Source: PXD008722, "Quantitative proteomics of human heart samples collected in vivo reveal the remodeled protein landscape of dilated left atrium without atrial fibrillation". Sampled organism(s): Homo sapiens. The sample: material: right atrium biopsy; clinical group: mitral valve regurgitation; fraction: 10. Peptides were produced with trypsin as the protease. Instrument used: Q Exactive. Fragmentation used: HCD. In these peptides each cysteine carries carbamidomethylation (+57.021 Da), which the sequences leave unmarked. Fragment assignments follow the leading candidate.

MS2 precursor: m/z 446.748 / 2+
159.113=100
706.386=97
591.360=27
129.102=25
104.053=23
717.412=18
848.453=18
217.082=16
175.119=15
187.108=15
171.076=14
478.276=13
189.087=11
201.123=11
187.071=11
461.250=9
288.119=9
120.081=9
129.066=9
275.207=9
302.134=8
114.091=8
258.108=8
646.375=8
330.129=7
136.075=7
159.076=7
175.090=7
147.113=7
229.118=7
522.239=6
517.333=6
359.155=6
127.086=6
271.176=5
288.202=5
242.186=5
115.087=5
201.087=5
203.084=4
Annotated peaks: 159.113 a2+ | 706.386 y5+ | 591.360 y4+ | 175.119 y1+ | 187.108 b2+ | 478.276 y3+ | 201.123 internal DI-CO | 461.250 y3-NH3+ | 302.134 b3+ | 229.118 internal DI | 271.176 y2-NH3+ | 288.202 y2+
Possible peptides:
1. SVDIW(kyn)LR	fairly confident, 90%
Modifications: oxidation to kynurenine on W5
Formula: C40H65N11O12
Calculated monoisotopic mass: 891.4814 Da
Cleavages seen: 5 of 6
Source protein: Poliovirus receptor (PVR, P15151)
Location: 134-140
Order not shown by the fragments: S1-V2